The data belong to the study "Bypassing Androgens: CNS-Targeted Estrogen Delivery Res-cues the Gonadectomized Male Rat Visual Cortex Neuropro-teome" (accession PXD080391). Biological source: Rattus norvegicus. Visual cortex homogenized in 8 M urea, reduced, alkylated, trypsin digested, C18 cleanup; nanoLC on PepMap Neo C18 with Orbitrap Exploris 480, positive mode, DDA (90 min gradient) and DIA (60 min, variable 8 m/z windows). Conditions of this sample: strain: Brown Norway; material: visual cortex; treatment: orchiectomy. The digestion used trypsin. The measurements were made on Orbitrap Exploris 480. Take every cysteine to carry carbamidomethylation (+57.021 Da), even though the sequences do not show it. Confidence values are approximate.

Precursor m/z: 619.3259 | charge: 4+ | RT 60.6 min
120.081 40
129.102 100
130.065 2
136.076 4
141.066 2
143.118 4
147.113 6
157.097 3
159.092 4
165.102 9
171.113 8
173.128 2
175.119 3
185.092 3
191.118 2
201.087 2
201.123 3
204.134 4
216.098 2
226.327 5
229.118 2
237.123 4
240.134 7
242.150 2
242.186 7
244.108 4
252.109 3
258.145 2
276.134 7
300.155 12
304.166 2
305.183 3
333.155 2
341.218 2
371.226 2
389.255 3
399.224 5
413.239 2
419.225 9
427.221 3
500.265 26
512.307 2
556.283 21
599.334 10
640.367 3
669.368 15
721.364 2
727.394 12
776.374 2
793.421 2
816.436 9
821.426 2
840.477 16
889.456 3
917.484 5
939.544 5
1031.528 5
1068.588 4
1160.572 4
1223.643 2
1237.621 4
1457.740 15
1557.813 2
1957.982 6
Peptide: LKFQGWEKPSLENTFIHNTGK
Probability correct: 0.99
Mods: none; Elemental formula: C114H172N30O32; Precursor error: -0.4 ppm; Share of listed intensity explained: 65%; Bond coverage: 15 of 20; Protein match: Receptor-type tyrosine-protein phosphatase zeta (Ptprz1, Q62656); Stretches of unproven order: L1-K2, G5-E7, P9-L11
Fragment assignments:
120.081 40 imm. F
129.102 100 y1-H2O
130.065 2 ?
136.076 4 ?
141.066 2 ?
143.118 4 ?
147.113 6 y1
157.097 3 PS-CO internal
159.092 4 imm. W
165.102 9 ?
171.113 8 ?
173.128 2 SL-CO internal
175.119 3 ?
185.092 3 PS internal
191.118 2 ?
201.087 2 ?
201.123 3 SL internal
204.134 4 y2
216.098 2 NT internal
226.327 5 ?
229.118 2 ?
237.123 4 ?
240.134 7 EK-H2O internal
242.150 2 ?
242.186 7 b2
244.108 4 GW internal
252.109 3 HN internal
258.145 2 EK internal
276.134 7 FQ internal
300.155 12 ?
304.166 2 ?
305.183 3 y3
333.155 2 FQG internal
341.218 2 ?
371.226 2 ?
389.255 3 b3
399.224 5 ?
413.239 2 ?
419.225 9 y4
427.221 3 PSLE internal
500.265 26 ?
512.307 2 ?
556.283 21 y5
599.334 10 ?
640.367 3 ?
669.368 15 y6
721.364 2 ?
727.394 12 ?
776.374 2 ?
793.421 2 y14²⁺
816.436 9 y7
821.426 2 ?
840.477 16 ?
889.456 3 b7
917.484 5 y8
939.544 5 ?
1031.528 5 y9
1068.588 4 ?
1160.572 4 y10
1223.643 2 ?
1237.621 4 ?
1457.740 15 y13
1557.813 2 b13
1957.982 6 y17